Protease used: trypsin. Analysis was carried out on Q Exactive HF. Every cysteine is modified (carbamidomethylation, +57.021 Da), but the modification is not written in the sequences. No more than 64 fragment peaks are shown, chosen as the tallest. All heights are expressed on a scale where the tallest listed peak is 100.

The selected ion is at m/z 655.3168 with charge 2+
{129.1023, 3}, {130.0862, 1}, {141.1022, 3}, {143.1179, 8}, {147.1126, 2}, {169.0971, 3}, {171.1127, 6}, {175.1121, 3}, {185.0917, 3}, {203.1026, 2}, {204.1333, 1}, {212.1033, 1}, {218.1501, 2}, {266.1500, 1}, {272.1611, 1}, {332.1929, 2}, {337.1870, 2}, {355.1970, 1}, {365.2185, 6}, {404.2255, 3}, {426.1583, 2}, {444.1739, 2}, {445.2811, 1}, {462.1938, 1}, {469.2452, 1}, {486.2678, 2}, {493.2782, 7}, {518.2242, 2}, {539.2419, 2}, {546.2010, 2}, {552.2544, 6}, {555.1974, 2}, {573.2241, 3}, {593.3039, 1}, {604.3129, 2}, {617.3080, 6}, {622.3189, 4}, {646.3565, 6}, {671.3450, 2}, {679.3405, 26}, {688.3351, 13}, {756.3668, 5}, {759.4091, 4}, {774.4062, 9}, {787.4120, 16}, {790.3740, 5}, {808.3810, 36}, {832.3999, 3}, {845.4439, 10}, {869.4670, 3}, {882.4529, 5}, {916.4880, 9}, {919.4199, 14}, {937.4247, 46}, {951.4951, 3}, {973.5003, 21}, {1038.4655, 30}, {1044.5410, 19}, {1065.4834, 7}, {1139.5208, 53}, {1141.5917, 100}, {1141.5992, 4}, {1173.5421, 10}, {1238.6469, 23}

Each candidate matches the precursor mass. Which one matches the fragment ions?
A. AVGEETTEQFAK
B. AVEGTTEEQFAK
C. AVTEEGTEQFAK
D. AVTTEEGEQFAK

Answer: D

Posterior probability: 0.99
Peak assignments: 129.1023 y1-18, 130.0862 y1-17, 143.1179 a2, 147.1126 y1, 171.1127 b2, 185.0917 internal-TT-18, 203.1026 internal-TT, 218.1501 y2, 272.1611 b3, 355.1970 b4-18, 365.2185 y3, 444.1739 internal-EGEQ, 493.2782 y4, 604.3129 y5-18, 622.3189 y5, 679.3405 y6, 790.3740 y7-18, 808.3810 y7, 919.4199 y8-18, 937.4247 y8, 1038.4655 y9, 1139.5208 y10
Likely co-fragmented peptide: KSGVNMAVPTGGSQSNIQGK [z=3] - 204.1333 y2, 332.1929 y3, 486.2678 b5, 617.3080 b6, 774.4062 y7, 787.4120 b8